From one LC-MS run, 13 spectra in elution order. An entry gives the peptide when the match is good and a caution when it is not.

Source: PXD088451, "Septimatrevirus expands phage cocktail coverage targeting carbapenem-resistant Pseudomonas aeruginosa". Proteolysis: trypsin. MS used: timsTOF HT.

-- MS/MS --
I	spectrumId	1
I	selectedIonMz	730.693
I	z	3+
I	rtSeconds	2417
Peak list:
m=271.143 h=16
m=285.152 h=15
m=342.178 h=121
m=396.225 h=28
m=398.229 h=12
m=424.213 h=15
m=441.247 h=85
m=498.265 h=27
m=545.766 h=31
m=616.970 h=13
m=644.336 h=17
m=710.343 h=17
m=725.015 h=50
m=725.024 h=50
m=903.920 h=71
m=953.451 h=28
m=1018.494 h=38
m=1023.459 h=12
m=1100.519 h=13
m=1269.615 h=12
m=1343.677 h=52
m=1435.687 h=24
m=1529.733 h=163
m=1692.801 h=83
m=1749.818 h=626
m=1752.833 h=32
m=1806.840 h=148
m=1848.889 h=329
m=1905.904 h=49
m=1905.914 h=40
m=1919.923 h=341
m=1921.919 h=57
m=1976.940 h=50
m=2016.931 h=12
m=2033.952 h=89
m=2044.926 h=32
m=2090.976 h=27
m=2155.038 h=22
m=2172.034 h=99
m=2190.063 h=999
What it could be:
  (cam)-VNAVGYGESRPVADNATAEGR | very low
Marked peaks: y11 at 1100.519, y13 at 1343.677, y15 at 1529.733, y16 at 1692.801, y17 at 1749.818, y18 at 1848.889, y18^3 at 616.970, y19 at 1919.923, y20 at 2033.952, b2 at 271.143, b3 at 342.178, b4 at 441.247, b5 at 498.265, b10^2 at 545.766, y20-NH3 at 2016.931, b4-NH3 at 424.213, b12-NH3 at 1269.615, precursor-NH3^3 at 725.015, precursor at 2190.063

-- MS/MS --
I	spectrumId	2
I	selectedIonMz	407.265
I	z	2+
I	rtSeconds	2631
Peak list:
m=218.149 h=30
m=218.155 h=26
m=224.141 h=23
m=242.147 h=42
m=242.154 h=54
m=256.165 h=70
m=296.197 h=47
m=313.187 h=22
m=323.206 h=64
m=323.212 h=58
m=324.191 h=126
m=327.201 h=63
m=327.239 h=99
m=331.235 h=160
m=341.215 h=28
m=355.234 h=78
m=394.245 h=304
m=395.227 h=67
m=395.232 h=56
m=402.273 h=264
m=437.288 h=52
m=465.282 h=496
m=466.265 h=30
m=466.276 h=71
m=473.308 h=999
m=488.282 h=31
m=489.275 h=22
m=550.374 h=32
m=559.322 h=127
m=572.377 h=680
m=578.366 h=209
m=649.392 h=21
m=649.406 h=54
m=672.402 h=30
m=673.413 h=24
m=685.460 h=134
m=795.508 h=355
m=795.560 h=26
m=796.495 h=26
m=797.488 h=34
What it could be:
  QLVAAIAK | high
Marked peaks: y2 at 218.149, y3 at 331.235, y4 at 402.273, y5 at 473.308, y6 at 572.377, y7 at 685.460, b2 at 242.147, b3 at 341.215, b2-H2O at 224.141, b3-H2O at 323.206, b3-NH3 at 324.191, b4-H2O at 394.245, b4-NH3 at 395.227, b5-H2O at 465.282, b5-NH3 at 466.265, b6-H2O at 578.366, b7-H2O at 649.406, int AAI at 256.165, int AAIA at 327.201, int LVAA at 355.234

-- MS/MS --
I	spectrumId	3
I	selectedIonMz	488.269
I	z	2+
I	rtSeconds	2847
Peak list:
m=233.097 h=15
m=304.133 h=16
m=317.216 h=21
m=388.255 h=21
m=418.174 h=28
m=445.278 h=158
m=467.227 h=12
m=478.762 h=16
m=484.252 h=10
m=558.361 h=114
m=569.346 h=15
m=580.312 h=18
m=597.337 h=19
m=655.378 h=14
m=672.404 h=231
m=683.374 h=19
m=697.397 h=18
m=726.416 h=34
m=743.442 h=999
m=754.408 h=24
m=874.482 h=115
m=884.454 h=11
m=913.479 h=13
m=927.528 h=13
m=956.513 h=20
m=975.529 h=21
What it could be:
  TMANIGAGLK | high
Marked peaks: y3 at 317.216, y4 at 388.255, y5 at 445.278, y6 at 558.361, y7 at 672.404, y8 at 743.442, y9 at 874.482, b2 at 233.097, b3 at 304.133, b4 at 418.174, y7-NH3 at 655.378, y8-NH3 at 726.416, precursor at 975.529

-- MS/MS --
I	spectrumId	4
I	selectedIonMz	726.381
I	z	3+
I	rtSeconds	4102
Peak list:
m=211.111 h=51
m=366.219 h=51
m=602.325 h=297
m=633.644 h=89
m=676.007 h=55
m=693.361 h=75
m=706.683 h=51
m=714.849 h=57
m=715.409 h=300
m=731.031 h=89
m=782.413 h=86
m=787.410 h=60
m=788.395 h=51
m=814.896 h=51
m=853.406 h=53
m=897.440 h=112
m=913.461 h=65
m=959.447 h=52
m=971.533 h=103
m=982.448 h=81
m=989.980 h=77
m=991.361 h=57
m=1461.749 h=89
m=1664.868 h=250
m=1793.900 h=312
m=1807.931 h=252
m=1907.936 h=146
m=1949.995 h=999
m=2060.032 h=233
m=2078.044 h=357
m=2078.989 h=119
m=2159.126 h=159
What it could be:
  VQGVETTLEVQQQLGDGVVR plus a sodium ion in place of a proton (+21.982 Da), site not determined | low
Marked peaks: y6 at 602.325, y7 at 715.409, y9 at 971.533, y14^2 at 782.413, y15 at 1664.868, y16 at 1793.900, y16^2 at 897.440, y18 at 1949.995, y19 at 2078.044, y19-H2O at 2060.032, b2-NH3 at 211.111, b4-H2O at 366.219

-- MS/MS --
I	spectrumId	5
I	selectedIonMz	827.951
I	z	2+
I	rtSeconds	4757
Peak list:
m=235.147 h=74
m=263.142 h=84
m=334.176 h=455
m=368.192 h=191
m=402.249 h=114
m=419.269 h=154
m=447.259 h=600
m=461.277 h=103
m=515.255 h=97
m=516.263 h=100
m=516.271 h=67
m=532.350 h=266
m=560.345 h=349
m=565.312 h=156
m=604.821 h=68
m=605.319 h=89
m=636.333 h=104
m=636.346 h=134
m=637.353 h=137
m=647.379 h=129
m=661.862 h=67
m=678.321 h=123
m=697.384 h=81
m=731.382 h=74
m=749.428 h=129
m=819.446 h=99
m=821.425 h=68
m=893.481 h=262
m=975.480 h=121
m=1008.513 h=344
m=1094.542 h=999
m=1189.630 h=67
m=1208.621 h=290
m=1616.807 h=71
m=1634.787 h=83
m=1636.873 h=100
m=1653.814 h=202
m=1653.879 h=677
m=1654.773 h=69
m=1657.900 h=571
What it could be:
  YVALISN(deam)GSIAYINR | high
Marked peaks: y3 at 402.249, y4 at 565.312, y5 at 636.346, y6 at 749.428, y8 at 893.481, y9 at 1008.513, y11 at 1208.621, y11^2 at 604.821, b2 at 263.142, b3 at 334.176, b4 at 447.259, b5 at 560.345, b6 at 647.379, a2 at 235.147, a5 at 532.350, precursor-NH3^2 at 819.446, int IAYI at 461.277, y11^2+i at 605.319

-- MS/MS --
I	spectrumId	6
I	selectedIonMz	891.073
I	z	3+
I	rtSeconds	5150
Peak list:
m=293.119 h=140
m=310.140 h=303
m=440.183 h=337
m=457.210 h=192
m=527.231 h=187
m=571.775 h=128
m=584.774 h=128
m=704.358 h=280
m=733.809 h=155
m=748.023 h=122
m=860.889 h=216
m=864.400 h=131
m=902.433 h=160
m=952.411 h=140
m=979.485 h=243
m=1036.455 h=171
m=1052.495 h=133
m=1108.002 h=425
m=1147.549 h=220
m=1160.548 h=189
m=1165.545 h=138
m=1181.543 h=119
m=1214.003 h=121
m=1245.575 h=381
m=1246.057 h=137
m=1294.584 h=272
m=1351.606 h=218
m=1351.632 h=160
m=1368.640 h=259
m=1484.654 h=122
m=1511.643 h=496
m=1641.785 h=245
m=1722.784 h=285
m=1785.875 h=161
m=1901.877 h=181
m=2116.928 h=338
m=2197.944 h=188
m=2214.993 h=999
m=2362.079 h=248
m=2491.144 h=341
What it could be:
  KIDENGYMTIEGC(cam)PISSYGVFQY | fairly high
Marked peaks: y2 at 310.140, y3 at 457.210, y10 at 1160.548, b10 at 1165.545, b11 at 1294.584, b12 at 1351.632, b13 at 1511.643, b20 at 2214.993, b20^2 at 1108.002, b21 at 2362.079, b21^2 at 1181.543, b22^2 at 1245.575, y2-NH3 at 293.119, y3-NH3 at 440.183, b10-H2O at 1147.549, b20-NH3 at 2197.944

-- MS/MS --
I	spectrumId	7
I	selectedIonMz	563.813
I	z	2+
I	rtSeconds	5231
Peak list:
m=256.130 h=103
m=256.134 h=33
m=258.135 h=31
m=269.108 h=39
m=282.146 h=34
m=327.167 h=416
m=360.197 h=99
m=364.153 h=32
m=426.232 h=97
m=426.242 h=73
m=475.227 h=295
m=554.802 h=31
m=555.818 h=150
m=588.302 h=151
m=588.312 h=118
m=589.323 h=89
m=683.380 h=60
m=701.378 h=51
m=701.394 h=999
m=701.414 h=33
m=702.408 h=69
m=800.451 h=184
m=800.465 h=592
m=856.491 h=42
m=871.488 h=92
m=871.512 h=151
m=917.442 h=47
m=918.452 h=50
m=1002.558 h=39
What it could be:
  (fo)-NLAVLLDANR | fairly high
Marked peaks: y3 at 360.197, y4 at 475.227, y5 at 588.312, y6 at 701.394, y7 at 800.465, b2 at 256.130, b3 at 327.167, b4 at 426.232, y6-H2O at 683.380

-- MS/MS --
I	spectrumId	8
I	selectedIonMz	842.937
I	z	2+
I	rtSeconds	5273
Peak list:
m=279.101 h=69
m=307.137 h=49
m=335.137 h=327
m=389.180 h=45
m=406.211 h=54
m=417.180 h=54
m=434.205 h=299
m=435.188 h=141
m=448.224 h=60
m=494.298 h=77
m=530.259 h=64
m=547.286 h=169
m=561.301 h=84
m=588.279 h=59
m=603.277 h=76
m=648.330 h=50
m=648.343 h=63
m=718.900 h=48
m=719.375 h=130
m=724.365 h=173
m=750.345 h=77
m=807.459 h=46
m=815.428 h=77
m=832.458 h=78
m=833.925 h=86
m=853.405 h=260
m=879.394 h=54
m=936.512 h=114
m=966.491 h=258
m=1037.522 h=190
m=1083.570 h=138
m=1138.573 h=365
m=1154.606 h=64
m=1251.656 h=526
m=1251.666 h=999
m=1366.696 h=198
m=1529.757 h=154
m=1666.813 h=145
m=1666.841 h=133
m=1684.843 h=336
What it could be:
  GNYVITALEYDLASR | high
Marked peaks: y5 at 561.301, y6 at 724.365, y7 at 853.405, y8 at 966.491, y9 at 1037.522, y10 at 1138.573, y11 at 1251.656, b3 at 335.137, b4 at 434.205, b5 at 547.286, b6 at 648.330, b7 at 719.375, b8 at 832.458, b4-NH3 at 417.180, b5-NH3 at 530.259, b8-NH3 at 815.428, a3 at 307.137, a4 at 406.211, precursor-H2O^2 at 833.925

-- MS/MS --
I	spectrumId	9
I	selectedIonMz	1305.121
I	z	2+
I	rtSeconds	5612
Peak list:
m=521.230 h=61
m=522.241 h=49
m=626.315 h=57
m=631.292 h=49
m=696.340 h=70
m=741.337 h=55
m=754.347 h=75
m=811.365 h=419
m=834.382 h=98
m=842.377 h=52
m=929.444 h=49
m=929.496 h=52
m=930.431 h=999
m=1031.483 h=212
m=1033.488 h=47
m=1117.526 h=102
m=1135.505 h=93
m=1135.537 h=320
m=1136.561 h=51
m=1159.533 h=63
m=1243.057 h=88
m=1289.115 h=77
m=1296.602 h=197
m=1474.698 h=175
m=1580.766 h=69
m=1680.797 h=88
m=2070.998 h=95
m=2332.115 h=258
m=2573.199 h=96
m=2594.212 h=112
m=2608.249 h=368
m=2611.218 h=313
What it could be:
  TYGFLNDPNLPAFQTPPSQGWSTA | fairly high
Marked peaks: y5 at 521.230, y9 at 930.431, y10 at 1031.483, y11 at 1159.533, y14 at 1474.698, b6 at 696.340, b7 at 811.365, b10 at 1135.537, b21 at 2332.115, y6-H2O at 631.292, b10-H2O at 1117.526, b19-H2O at 2070.998, precursor-NH3^2 at 1296.602

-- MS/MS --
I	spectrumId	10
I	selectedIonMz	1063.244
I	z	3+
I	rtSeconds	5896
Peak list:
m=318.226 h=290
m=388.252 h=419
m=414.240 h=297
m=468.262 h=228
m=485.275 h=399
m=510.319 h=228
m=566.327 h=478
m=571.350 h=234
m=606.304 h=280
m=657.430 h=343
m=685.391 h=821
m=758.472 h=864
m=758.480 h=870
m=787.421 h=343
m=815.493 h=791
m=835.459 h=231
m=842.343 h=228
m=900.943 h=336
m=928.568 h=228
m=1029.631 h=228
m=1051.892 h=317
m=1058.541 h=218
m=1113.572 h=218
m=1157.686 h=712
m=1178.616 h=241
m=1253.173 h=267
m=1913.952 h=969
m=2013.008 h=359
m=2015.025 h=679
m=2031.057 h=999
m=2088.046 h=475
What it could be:
  LAQATVTWNQNTNQFTLVGATIGTGVLAVAK | fairly high
Marked peaks: y4 at 388.252, y7 at 657.430, y8 at 758.480, y9 at 815.493, y10 at 928.568, y11 at 1029.631, y13 at 1157.686, b5 at 485.275, b7 at 685.391, b10 at 1113.572, b18 at 2031.057, b19 at 2088.046, b6-H2O at 566.327, b17-H2O at 1913.952, b18-H2O at 2013.008

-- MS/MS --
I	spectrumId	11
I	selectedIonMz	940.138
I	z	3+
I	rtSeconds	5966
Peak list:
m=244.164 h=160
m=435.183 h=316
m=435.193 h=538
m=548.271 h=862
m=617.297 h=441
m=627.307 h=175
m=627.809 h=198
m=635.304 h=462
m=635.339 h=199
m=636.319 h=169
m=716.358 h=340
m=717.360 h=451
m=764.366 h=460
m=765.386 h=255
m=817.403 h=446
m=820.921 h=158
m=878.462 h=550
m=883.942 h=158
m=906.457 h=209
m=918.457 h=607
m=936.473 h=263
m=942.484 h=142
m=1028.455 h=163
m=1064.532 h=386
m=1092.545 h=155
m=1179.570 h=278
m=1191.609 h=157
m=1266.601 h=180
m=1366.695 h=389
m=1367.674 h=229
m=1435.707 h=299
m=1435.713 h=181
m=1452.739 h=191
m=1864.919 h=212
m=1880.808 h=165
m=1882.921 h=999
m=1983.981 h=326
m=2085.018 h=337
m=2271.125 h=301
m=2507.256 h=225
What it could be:
  (cam)-VDYLSVTTPYGISVSDWIEQTYPK | medium
  VD(cam)YLSVTTPYGISVSDWIEQTYPK | very low
Marked peaks (top candidate): y2 at 244.164, y6 at 765.386, y7 at 878.462, y8 at 1064.532, y9 at 1179.570, y10 at 1266.601, y16 at 1882.921, y17 at 1983.981, y18 at 2085.018, y19^2 at 1092.545, y20 at 2271.125, b3 at 435.183, b4 at 548.271, b5 at 635.304, b8 at 936.473, b12 at 1366.695, y16-H2O at 1864.919, b5-H2O at 617.297, b6-H2O at 716.358, b7-H2O at 817.403, b8-H2O at 918.457, b13-H2O at 1435.713

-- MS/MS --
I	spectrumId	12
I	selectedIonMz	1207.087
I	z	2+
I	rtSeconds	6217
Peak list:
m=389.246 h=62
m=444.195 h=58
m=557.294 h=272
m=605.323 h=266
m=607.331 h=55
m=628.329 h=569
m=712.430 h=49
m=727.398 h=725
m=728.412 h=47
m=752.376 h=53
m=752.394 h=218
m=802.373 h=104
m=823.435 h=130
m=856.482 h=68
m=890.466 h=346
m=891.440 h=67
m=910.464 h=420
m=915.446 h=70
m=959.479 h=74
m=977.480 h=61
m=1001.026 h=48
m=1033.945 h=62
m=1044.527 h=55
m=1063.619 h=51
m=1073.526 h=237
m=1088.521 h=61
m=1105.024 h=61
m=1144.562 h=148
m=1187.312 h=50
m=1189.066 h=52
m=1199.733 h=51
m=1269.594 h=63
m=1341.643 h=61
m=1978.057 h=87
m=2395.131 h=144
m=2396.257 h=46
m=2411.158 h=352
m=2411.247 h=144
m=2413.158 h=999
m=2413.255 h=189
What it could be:
  (cam)-ALSDLAVYSEYAYSAFSETLR | medium
Marked peaks: y3 at 389.246, y5 at 605.323, y6 at 752.394, y7 at 823.435, y8 at 910.464, y9 at 1073.526, y10 at 1144.562, b5 at 557.294, b6 at 628.329, b7 at 727.398, b8 at 890.466, b11 at 1269.594, b9-H2O at 959.479, b10-H2O at 1088.521, precursor at 2413.158

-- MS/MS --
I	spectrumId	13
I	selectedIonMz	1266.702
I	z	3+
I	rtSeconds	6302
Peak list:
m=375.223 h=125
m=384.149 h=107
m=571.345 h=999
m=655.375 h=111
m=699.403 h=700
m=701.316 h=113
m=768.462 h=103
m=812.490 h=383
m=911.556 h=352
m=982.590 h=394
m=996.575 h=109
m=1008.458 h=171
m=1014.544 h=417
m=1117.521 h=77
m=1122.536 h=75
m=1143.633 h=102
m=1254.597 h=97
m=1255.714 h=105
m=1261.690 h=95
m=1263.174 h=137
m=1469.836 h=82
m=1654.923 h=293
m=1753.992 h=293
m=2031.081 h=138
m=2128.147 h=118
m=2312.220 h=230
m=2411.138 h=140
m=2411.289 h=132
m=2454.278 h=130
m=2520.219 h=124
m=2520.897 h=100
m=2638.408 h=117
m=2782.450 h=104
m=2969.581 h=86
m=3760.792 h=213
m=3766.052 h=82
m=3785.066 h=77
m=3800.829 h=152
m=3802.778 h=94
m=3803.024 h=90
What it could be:
  SAIAQALLDLFLNVNAVPASSTGEAM(ox)TLAVLQPVLDK with an M+1 precursor | fairly high
Marked peaks: y3 at 375.223, y5 at 571.345, y6 at 699.403, y7 at 812.490, y8 at 911.556, y9 at 982.590, b7 at 655.375, b8 at 768.462, b10 at 996.575, b11 at 1143.633, b14 at 1469.836, b16 at 1654.923, b17 at 1753.992, b25 at 2454.278